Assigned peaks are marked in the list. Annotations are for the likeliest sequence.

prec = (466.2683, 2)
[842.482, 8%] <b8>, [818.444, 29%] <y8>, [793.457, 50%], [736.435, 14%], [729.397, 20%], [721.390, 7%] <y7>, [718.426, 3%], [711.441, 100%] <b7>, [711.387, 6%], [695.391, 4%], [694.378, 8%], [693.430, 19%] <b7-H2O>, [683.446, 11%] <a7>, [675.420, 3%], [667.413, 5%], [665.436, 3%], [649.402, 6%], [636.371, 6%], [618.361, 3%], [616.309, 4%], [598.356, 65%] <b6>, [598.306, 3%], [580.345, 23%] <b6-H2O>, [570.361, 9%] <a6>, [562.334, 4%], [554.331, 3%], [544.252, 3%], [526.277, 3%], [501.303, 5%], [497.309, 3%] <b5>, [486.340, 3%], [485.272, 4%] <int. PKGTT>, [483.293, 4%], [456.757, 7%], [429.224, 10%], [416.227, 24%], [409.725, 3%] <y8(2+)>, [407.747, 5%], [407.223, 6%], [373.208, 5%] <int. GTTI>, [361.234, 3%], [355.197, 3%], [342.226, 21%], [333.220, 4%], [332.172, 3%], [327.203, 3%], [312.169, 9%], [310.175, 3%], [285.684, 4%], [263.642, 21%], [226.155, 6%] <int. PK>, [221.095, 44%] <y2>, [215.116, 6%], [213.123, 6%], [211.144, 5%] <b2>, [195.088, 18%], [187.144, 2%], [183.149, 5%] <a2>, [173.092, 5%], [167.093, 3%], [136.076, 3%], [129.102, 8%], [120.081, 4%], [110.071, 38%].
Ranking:
- IPKGTTIMA, 99%
Modified residues: none
Molecular formula: C41H74N10O12S
Theoretical neutral mass: 930.5208 Da
Bonds covered: 6 of 8
Stretches of unproven order: K3-T5

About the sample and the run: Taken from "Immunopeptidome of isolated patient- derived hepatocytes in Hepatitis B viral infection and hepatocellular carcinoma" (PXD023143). The sample was sourced from Homo sapiens. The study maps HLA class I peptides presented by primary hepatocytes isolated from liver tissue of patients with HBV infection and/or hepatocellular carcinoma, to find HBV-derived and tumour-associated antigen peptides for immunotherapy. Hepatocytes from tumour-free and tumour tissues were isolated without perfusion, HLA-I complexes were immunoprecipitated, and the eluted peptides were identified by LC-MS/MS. Recorded for this sample: extract: HLA-I bound peptides (immunoprecipitation). Prep note: protease digestion skipped. Mass spectrometer Orbitrap Fusion Lumos, fragmentation HCD.